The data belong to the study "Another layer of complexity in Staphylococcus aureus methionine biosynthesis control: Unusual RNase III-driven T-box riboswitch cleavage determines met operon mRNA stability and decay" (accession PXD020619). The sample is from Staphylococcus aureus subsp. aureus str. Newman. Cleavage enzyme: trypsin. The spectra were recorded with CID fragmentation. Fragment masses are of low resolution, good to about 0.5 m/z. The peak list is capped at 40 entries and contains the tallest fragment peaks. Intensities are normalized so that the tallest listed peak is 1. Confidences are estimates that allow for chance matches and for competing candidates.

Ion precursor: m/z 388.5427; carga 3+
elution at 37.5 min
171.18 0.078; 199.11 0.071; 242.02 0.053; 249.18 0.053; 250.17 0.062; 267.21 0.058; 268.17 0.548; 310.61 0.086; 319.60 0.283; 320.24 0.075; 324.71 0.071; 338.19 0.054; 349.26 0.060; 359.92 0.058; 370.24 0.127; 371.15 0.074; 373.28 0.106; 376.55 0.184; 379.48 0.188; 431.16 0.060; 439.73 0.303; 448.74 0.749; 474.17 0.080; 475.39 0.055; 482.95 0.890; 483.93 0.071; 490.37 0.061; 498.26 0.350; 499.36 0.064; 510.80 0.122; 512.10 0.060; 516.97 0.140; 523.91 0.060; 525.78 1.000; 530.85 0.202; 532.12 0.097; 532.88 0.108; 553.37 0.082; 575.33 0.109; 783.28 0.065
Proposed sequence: LSHQSIDDLK(+8)
Confidence in the match: firm
Modifications: a heavy SILAC label on K10
Chemical formula: C43[13C]6H82N12[15N]2O18
Mass error: -0.9 ppm
Bonds covered: 5 of 9
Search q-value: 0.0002
Species: Staphylococcus aureus
Neutral mass: 1162.606 Da
Order not shown by the fragments: S2-H3, Q4-S5, L9-K10
Matched peaks: {"268.17": "y2", "320.24": "b3-H2O", "324.71": "b6-H2O²⁺", "338.19": "b3", "439.73": "b8-H2O²⁺", "448.74": "b8²⁺", "498.26": "y4", "499.36": "y4 13C", "516.97": "y9-H2O²⁺", "525.78": "y9²⁺", "553.37": "b5"}